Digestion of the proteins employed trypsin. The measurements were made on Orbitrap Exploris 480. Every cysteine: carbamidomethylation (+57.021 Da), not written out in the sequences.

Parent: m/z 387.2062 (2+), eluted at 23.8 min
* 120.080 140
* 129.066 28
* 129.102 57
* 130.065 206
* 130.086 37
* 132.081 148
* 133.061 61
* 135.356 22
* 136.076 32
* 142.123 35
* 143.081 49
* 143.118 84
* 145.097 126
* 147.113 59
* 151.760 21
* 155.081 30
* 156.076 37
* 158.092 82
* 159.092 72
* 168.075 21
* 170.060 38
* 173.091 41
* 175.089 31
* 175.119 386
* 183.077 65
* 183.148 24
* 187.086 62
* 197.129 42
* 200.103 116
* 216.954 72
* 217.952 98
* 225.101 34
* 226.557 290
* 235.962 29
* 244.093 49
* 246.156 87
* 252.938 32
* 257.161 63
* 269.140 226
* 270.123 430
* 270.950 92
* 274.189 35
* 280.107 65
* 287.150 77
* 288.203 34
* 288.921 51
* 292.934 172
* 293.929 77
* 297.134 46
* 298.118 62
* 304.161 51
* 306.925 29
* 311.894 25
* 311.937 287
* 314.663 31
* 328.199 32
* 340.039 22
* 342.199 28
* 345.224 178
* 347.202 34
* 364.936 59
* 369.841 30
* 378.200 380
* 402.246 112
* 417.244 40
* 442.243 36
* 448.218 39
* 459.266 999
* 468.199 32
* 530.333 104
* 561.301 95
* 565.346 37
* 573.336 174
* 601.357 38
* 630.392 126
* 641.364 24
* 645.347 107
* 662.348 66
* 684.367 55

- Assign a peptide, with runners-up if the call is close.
  1. QWGGGIR: near certain

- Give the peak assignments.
  158.09 y1-NH3; 159.09 immonium W; 175.12 y1; 287.15 a2; 288.20 y2; 297.13 b2-H2O; 298.12 b2-NH3; 314.66 y6-NH3^2+; 328.20 y3-NH3; 345.22 y3; 378.20 parent-H2O^2+; 402.25 y4; 442.24 y5-NH3; 459.27 y5; 468.20 b5-H2O; 645.35 y6

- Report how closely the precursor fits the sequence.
  Theoretical m/z 387.2063; mass error -0.2 ppm.

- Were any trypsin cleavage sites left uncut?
  No missed cleavages.